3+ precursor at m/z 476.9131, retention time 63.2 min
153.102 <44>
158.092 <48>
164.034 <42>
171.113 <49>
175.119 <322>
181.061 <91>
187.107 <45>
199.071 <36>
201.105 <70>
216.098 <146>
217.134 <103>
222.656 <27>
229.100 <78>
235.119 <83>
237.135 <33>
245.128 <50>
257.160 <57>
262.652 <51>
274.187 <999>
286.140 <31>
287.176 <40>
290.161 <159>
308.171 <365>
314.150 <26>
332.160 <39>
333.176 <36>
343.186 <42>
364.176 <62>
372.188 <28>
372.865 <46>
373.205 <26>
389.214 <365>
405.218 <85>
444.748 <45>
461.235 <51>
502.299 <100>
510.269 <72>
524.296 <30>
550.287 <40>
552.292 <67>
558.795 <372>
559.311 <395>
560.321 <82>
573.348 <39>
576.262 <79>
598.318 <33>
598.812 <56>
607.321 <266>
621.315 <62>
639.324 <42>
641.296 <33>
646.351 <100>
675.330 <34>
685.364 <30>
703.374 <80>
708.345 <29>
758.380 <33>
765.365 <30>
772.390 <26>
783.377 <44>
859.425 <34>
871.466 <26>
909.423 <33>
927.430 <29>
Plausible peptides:
- AVHPFSSGSGLDVR - very strong
Formula: C62H97N19O20 | Theoretical neutral mass: 1427.7157 Da | Mass error: +1.2 ppm | Matched intensity: 59% | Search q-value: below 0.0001 | Protein's organism: Ruegeria pomeroyi | Precursor neutral mass: 1427.717 Da
Fragment ions:
153.102 <44> [b2-H2O]
158.092 <48> [y1-NH3]
164.034 <42> [?]
171.113 <49> [b2]
175.119 <322> [y1]
181.061 <91> [?]
187.107 <45> [?]
199.071 <36> [?]
201.105 <70> [?]
216.098 <146> [?]
217.134 <103> [PF-CO internal]
222.656 <27> [?]
229.100 <78> [?]
235.119 <83> [HP internal]
237.135 <33> [VH internal]
245.128 <50> [PF internal]
257.160 <57> [y2-NH3]
262.652 <51> [?]
274.187 <999> [y2]
286.140 <31> [GLD internal]
287.176 <40> [?]
290.161 <159> [b3-H2O]
308.171 <365> [b3]
314.150 <26> [PFS-H2O internal]
332.160 <39> [PFS internal]
333.176 <36> [?]
343.186 <42> [y7-H2O 2+]
364.176 <62> [?]
372.188 <28> [y3-NH3]
372.865 <46> [?]
373.205 <26> [?]
389.214 <365> [y3]
405.218 <85> [?]
444.748 <45> [?]
461.235 <51> [?]
502.299 <100> [y4]
510.269 <72> [?]
524.296 <30> [a5]
550.287 <40> [?]
552.292 <67> [b5]
558.795 <372> [?]
559.311 <395> [?]
560.321 <82> [?]
573.348 <39> [?]
576.262 <79> [?]
598.318 <33> [?]
598.812 <56> [?]
607.321 <266> [?]
621.315 <62> [b6-H2O]
639.324 <42> [b6]
641.296 <33> [?]
646.351 <100> [y6]
675.330 <34> [?]
685.364 <30> [y7-H2O]
703.374 <80> [y7]
708.345 <29> [b7-H2O]
758.380 <33> [?]
765.365 <30> [b8-H2O]
772.390 <26> [y8-H2O]
783.377 <44> [b8]
859.425 <34> [y9-H2O]
871.466 <26> [?]
909.423 <33> [b10-H2O]
927.430 <29> [b10]
Likely interfering peptide: KISITKDETTIVDGAGEK, 4+, precursor 477.01. Ions: y3 333.176, y5 461.235, y6 576.262, y7 675.330

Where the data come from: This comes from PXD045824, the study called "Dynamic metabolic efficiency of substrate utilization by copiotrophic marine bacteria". The study covers Alteromonas macleodii and Ruegeria pomeroyi DSS-3. Sample details: strain: DSS-3; material: cells; medium: glucose + acetate. Peptides were generated by digestion with trypsin. Mass spectrometer: Orbitrap Fusion.